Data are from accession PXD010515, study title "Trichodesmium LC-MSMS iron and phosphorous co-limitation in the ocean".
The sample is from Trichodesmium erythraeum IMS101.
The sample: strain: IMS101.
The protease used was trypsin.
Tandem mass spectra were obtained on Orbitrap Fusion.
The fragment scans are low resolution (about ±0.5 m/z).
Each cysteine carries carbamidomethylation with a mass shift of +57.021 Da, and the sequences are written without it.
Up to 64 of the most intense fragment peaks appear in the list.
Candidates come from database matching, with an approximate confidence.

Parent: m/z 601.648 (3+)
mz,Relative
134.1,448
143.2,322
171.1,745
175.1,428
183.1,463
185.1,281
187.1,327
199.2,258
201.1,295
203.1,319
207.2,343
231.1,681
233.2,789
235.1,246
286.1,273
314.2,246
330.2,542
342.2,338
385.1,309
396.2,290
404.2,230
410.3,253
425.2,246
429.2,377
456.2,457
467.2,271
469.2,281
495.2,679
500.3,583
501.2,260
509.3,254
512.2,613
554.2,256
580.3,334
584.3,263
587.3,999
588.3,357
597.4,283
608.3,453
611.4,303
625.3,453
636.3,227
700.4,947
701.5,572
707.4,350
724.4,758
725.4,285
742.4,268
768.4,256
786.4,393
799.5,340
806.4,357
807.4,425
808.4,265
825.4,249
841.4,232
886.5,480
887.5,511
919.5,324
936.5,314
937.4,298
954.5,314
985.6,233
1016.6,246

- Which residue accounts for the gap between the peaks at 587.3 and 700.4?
  The observed gap, 113.1, agrees with the residue mass of leucine or isoleucine (L/I), 113.1.

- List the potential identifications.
  1. AYQPSAEAVSVISPIDR (99%)

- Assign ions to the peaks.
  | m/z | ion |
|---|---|
| 175.1 | y(1) |
| 207.2 | a(2) |
| 235.1 | b(2) |
| 500.3 | y(4) |
| 501.2 | y(4) isotope |
| 584.3 | y(11)-H2O++ |
| 587.3 | y(5) |
| 588.3 | y(5) isotope |
| 700.4 | y(6) |
| 799.5 | y(7) |
| 886.5 | y(8) |
| 985.6 | y(9) |

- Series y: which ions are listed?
  y1, y4, y5, y6, y7, y8 and y9.

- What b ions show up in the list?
  b2.